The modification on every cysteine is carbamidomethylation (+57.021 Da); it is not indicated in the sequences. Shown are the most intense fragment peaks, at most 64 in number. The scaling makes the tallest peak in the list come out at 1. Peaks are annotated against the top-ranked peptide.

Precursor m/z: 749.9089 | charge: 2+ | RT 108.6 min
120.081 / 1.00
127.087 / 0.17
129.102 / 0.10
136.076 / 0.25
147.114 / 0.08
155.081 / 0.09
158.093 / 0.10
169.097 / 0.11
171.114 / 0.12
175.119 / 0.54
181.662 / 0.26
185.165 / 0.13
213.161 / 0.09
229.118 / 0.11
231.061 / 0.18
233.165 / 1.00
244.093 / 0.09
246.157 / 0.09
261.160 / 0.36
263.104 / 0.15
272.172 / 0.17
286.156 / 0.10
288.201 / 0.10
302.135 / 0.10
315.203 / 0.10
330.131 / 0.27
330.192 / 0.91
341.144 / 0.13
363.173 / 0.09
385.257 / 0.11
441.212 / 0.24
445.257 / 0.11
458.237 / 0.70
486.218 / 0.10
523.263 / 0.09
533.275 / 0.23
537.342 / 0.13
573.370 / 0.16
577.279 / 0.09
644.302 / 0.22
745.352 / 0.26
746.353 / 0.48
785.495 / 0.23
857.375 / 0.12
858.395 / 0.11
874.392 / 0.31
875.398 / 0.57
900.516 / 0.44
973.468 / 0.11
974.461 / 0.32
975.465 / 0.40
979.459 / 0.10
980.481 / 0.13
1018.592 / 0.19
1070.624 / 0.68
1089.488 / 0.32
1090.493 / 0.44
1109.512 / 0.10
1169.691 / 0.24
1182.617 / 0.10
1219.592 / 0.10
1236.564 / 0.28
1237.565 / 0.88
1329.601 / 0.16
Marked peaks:
175.119	y1+ +R
272.172	y2+ +P
385.257	y3+ +L
785.495	y7+
900.516	y8+ +D
1070.624	y10+ +GI
1169.691	y11+ +V
231.061	b2+ +DD
330.131	b3+ +V
486.218	b5+ +VG
158.093	y1-NH3+
302.135	a3+
Hits:
1) DDVVGIDSSIILPR (99%)
PTMs: none
Theoretical neutral mass: 1497.8039 Da
Precursor mass error: -0.4 ppm
Explained intensity: 19%
Bonds covered: 9 of 13
Species: Mycobacterium tuberculosis
Precursor neutral mass: 1497.803 Da
Likely also present: FLFDVETGEPGER [z=2] - b2+ 261.160, y4+ 458.237, y6+ 644.302, y7+ 745.352, y8+ 874.392

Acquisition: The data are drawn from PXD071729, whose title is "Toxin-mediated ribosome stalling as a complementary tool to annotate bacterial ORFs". organism=Mycobacterium tuberculosis H37Rv. The digesting enzyme was trypsin. Measured on Orbitrap Eclipse.